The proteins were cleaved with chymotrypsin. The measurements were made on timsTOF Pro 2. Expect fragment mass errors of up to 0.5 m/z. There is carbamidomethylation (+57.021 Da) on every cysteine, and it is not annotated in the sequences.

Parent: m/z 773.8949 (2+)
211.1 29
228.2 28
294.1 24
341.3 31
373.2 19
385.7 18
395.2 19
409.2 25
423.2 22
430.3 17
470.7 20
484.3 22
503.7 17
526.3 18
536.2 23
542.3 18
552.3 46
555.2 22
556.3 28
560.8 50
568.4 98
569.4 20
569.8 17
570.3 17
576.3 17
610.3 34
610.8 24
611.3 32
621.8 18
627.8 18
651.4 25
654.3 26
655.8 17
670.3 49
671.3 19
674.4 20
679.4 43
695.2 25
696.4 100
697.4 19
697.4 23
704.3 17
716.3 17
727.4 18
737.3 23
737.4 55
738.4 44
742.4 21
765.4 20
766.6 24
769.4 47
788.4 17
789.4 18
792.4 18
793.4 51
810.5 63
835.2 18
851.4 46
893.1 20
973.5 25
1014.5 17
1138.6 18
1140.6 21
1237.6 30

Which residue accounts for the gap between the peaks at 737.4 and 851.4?
They sit 114.0 apart, and that matches asparagine (N) (residue mass 114.0).

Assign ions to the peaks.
{"409.2": "y3", "737.4": "y7", "851.4": "y8", "228.2": "b2", "341.3": "b3", "568.4": "b5", "696.4": "b6", "810.5": "b7", "1138.6": "b11", "1237.6": "b12", "536.2": "y5-17", "211.1": "b2-17", "679.4": "b6-17", "792.4": "b7-18", "793.4": "b7-17", "569.4": "b5 13C", "697.4": "b6 13C"}

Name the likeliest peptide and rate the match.
* QVIQVQNPSGSVQY - 99%

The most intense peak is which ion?
m/z 696.4 is labelled b6, which refers to the first 6 residues (QVIQVQ), charge 1+.